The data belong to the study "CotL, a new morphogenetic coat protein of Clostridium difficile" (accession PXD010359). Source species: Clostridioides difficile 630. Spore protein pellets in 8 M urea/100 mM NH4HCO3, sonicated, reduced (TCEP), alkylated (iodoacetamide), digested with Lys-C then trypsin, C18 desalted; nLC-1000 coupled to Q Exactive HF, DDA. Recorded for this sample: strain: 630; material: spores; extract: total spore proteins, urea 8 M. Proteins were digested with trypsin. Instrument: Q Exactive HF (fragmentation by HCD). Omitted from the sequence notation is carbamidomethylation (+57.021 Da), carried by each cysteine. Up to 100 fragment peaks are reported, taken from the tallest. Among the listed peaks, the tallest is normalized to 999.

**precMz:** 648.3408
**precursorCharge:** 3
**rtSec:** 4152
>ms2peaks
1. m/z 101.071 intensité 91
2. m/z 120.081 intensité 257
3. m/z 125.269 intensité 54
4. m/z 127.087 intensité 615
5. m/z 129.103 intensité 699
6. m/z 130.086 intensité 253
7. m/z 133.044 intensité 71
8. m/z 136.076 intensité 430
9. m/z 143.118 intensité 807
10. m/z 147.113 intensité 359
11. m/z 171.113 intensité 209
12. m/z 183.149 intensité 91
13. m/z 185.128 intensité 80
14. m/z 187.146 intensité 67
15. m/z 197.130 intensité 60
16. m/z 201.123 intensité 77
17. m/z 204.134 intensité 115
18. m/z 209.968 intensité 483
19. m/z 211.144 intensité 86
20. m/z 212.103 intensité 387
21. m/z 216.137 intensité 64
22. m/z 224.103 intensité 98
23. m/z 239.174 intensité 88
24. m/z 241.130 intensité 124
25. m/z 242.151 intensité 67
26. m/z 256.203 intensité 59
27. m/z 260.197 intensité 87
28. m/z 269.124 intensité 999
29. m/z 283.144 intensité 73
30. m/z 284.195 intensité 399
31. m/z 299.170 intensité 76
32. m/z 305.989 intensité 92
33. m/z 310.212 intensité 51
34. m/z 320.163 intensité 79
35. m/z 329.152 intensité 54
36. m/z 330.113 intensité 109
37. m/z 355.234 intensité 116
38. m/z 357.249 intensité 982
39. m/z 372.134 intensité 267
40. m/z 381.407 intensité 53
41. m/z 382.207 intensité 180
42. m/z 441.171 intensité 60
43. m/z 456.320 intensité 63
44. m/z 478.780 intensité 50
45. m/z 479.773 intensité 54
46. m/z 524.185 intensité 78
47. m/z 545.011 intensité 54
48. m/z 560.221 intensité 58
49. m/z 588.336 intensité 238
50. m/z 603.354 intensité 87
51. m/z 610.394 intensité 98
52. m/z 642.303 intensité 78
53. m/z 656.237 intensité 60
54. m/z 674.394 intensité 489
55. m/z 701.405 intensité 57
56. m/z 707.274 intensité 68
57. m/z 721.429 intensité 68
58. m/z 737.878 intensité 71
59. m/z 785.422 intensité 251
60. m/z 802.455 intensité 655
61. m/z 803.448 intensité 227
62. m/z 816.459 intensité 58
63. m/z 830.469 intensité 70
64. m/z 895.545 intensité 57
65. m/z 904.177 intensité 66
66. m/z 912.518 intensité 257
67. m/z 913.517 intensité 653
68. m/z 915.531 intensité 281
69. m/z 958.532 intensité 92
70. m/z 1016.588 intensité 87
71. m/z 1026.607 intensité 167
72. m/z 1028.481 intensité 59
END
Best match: GIIANPNCSTIQAM(ox)VPLK
Chance of being right: 99%
Modified residues: oxidation on M14; Elemental formula: C83H143N23O26S2; Theoretical neutral mass: 1942.0016 Da; Share of listed intensity explained: 47%; Bond coverage: 13 of 17
Matched peaks:
- y1, 147.113
- y2, 260.197
- y3, 357.249
- y4, 456.320
- y5, 603.354
- y6, 674.394
- y7, 802.455
- y8, 915.531
- y9, 1016.588
- y13++, 737.878
- b2, 171.113
- b3, 284.195
- b4, 355.234
- b10, 1028.481
- y1-H2O, 129.103
- y1-NH3, 130.086
- y6-CH4SO, 610.394
- y7-NH3, 785.422
- a2, 143.118
- a3, 256.203
- int IAN, 299.170
- int VPL, 310.212
- int PNC, 372.134
- imm(Q), 101.071
- imm(C(cam)), 133.044